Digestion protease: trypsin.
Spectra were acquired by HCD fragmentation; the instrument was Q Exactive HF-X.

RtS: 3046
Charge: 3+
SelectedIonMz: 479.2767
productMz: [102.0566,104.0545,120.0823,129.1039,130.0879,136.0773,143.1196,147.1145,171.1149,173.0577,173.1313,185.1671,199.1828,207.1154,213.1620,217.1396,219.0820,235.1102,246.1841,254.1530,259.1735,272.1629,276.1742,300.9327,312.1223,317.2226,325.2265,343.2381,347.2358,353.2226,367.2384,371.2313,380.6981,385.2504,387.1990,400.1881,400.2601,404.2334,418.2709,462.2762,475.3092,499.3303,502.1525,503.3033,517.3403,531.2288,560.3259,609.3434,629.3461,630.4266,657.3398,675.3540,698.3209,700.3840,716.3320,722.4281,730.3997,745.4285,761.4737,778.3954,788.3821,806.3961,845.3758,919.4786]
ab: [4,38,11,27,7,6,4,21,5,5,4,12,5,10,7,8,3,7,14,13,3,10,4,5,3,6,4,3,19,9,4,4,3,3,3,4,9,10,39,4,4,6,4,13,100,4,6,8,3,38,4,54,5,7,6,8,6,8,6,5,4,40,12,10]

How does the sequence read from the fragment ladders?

Neutral precursor mass: 1434.808 Da, from m/z 479.2767 at charge 3+.

With water plus a proton (19.018) as the starting point, the y ladder from the C-terminus reads:
y1 147.1145: +128.0967 = K
y2 246.1841: +99.0696 = V
y3 347.2358: +101.0517 = T
y4 418.2709: +71.0351 = A
y5 517.3403: +99.0694 = V
y6 630.4266: +113.0863 = L/I
y7 761.4737: +131.0471 = M
Subtracting the last y ion from MH+: 674.34 = an unread stretch

Stepping through the b ions from the N-terminus, beginning from a proton (1.007):
b2 276.1742: +275.1669 = possibly F + K
b? 404.2334: +128.0592 = possibly Q, or A + G
b? 503.3033: +99.0699 = V
b? 560.3259: +57.0226 = G
b? 675.3540: +115.0281 = D
b? 806.3961: +131.0421 = M
b? 919.4786: +113.0825 = L/I

These singly charged ions give only part of the sequence: (275.1669 Da)(128.0592 Da)VGDMLVATVK. Read L as L or I.

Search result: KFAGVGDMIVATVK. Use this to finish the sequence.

275.1669 Da is KF, whose residues add up to 275.163.
128.0592 Da is AG, whose residues add up to 128.059.
Peptide mass: 1434.790 Da (calculated).

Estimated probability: 0.99
Labelled peaks:
mz,ion
104.05,imm(M)
120.08,imm(F)
129.10,y1-H2O
130.09,y1-NH3
143.12,VA-CO internal
147.11,y1
171.11,VA internal
173.06,GD internal
185.17,IV-CO internal
213.16,IV internal
246.18,y2
254.15,VAT-H2O internal
259.17,y5++
272.16,VAT internal
276.17,b2
347.24,y3
371.23,VATV internal
385.25,IVAT internal
400.26,y4-H2O
404.23,b4
418.27,y4
475.31,a5
499.33,y5-H2O
503.30,b5
517.34,y5
560.33,b6
630.43,y6
657.34,b7-H2O
675.35,b7
761.47,y7
778.40,a8
788.38,b8-H2O
806.40,b8
919.48,b9